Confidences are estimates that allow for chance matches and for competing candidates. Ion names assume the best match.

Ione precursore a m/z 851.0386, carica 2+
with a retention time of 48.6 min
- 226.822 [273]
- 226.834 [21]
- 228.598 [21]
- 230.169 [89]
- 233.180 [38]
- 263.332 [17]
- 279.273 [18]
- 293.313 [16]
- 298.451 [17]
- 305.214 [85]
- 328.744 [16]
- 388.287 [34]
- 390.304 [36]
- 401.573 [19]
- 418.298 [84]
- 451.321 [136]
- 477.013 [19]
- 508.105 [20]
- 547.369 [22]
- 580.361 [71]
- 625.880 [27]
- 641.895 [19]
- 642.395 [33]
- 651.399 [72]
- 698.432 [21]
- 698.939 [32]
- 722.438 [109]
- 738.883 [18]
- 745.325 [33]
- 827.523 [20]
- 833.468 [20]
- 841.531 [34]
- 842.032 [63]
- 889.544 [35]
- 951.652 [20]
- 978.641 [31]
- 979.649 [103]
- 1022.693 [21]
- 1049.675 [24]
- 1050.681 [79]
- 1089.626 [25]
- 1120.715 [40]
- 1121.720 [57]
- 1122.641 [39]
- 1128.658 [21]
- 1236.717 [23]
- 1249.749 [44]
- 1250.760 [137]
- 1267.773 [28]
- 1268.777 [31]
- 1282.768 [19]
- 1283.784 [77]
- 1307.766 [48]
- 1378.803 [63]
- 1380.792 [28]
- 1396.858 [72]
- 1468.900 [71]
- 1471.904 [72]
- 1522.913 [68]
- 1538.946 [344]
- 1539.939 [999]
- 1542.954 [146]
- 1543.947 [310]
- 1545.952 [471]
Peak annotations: 451.321 is y1 +K(tmtpro), 580.361 is y2 +E, 651.399 is y3 +A, 722.438 is y4 +A, 1283.784 is y6 +K(tmtpro)E, 642.395 is y6²⁺, 418.298 is b1 +(tmtpro)-L, 979.649 is b3 +K(tmtpro)E, 1050.681 is b4 +A, 1121.720 is b5 +A, 1250.760 is b6 +E, 625.880 is b6²⁺, 833.468 is y5-H2O, 390.304 is a1, 951.652 is a3, 1022.693 is a4, 842.032 is p-H2O²⁺, 305.214 is intact tag
Call: (tmtpro)-LK(tmtpro)EAAEK(tmtpro) (0.98)
Modifications: a TMTpro tag on the N-terminus, a TMTpro tag on K2 and a TMTpro tag on K7; Chemical formula: C58[13C]21H136N12[15N]6O21; Matched intensity: 24%; Bonds covered: 5 of 6; Taxon: Bdellovibrio bacteriovorus; Residues the ladder does not order: K2-E3

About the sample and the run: Sample origin: Bdellovibrio bacteriovorus HD100. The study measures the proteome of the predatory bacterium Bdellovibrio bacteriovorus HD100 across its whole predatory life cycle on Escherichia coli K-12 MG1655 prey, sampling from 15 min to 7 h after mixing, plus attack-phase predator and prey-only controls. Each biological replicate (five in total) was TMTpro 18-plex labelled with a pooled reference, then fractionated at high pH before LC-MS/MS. Sample conditions: strain: HD100 and K-12 MG1655; material: cell pellet; genotype: wild type; medium: Ca/HEPES buffer. Proteolysis was carried out with trypsin. The mass spectrometer used for acquisition was Orbitrap Fusion Lumos.